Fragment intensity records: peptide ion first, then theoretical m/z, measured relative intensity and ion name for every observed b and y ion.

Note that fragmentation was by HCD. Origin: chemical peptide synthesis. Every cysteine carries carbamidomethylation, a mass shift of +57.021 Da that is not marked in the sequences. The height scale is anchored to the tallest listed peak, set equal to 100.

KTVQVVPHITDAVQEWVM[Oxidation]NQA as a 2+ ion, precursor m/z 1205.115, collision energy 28
218.1135 7 y2
332.1565 13 y3
479.1919 47 y4
556.3453 20 b5
578.2603 23 y5
655.4138 100 b6
758.9277 7 b14++
764.3396 23 y6
823.4490 23 b15++
916.4887 20 b16++
966.0229 33 b17++
1021.4407 7 y8
1039.5406 33 b18++
1096.5620 37 b19++
1103.6571 7 b10
1160.5913 57 b20++
1218.6841 13 b11
1388.7897 17 b13

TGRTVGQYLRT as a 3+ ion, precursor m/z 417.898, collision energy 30
120.0655 10 y1
159.0764 5 b2
208.6162 4 b4++
258.1505 3 b5++
276.1666 24 y2
276.6606 8 y4++
315.1775 9 b3
350.6905 4 b7++
389.2507 64 y3
416.2252 17 b4
418.7349 2 y7++
515.2936 25 b5
547.3093 5 y9++
552.3140 100 y4
566.8147 4 b10++
572.3151 42 b6
575.8200 40 y10++
680.3726 13 y5
700.3737 28 b7
737.3940 19 y6
836.4625 2 y7
863.4370 2 b8

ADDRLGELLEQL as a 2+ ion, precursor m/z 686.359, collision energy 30
132.1019 12 y1
187.0713 4 b2
260.1605 46 y2
379.1774 3 b7++
389.2031 12 y3
435.7194 18 b8++
458.1994 9 b4
492.2614 16 b9++
502.2871 4 y4
556.7828 15 b10++
571.2834 11 b5
620.8120 3 b11++
628.3049 7 b6
757.3475 44 b7
870.4316 94 b8
983.5156 100 b9
1112.5582 92 b10
1240.6168 11 b11

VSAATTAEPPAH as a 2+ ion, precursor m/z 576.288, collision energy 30
156.0768 10 y1
187.1077 9 b2
258.1448 12 b3
324.1666 6 y3
329.1819 10 b4
421.2194 100 y4
550.2620 9 y5
621.2991 18 y6
722.3468 26 y7
823.3945 34 y8
894.4316 9 y9
965.4687 7 y10
1052.5007 7 y11

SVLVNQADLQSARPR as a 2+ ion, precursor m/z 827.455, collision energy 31
175.1190 13 y1
187.1077 57 b2
272.1717 44 y2
300.1918 100 b3
399.2602 18 b4
414.2459 74 y7++
428.2728 7 y3
471.7594 5 y8++
499.3099 4 y4
507.2780 6 y9++
513.3031 10 b5
571.3073 15 y10++
586.3420 10 y5
628.3287 26 y11++
677.8629 38 y12++
712.3988 5 b7
714.4006 11 y6
734.4050 48 y13++
783.9391 5 y14++
942.5115 11 y8
1013.5486 20 y9
1141.6073 9 y10
1255.6501 28 y11
1354.7186 14 y12
1382.7386 17 b13
1467.8026 3 y13
1479.7914 3 b14

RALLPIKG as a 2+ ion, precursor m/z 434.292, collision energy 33
204.1343 34 y2
228.1455 1 b2
276.1868 3 b5++
341.2296 10 b3
414.2711 3 y4
454.3136 100 b4
551.3664 11 b5
664.4504 50 b6

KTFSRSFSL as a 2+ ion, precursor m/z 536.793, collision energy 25
219.1339 14 y2
230.1499 15 b2
377.2183 1 b3
427.7296 15 b7++
471.2456 32 b8++
472.7455 2 y8++
609.3355 2 y5
620.3515 2 b5
696.3675 14 y6
707.3835 2 b6
843.4359 64 y7
854.4519 6 b7
941.4839 2 b8
944.4836 100 y8

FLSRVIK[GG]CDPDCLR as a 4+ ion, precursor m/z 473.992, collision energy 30
175.1190 9 y1
224.6205 1 y3++
252.6501 1 b4++
261.1598 9 b2
288.2030 8 y2
302.1843 1 b5++
330.6603 75 y5++
358.7263 1 b6++
411.8851 1 b9+++
448.2337 48 y3
468.1891 2 y7++
479.7953 2 b7++
504.2929 4 b4
544.9363 13 y12+++
559.8106 2 b8++
563.2606 43 y4
582.6310 6 y13+++
589.2581 6 y8++
603.3613 6 b5
617.3240 3 b9++
660.3134 100 y5
716.4454 13 b6
775.3403 10 y6
816.9009 3 y12++
935.3710 8 y7
958.5833 3 b7

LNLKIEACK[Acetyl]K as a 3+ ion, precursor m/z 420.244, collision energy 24
147.1128 2 y1
228.1343 15 b2
239.1281 1 y3++
274.6467 2 y4++
317.2183 4 y2
341.2183 1 b3
356.2236 2 b6++
395.7100 1 y6++
459.7575 23 y7++
469.3133 4 b4
477.2490 10 y3
516.2995 48 y8++
548.2861 18 y4
573.3210 100 y9++
677.3287 21 y5
790.4128 33 y6
918.5077 7 y7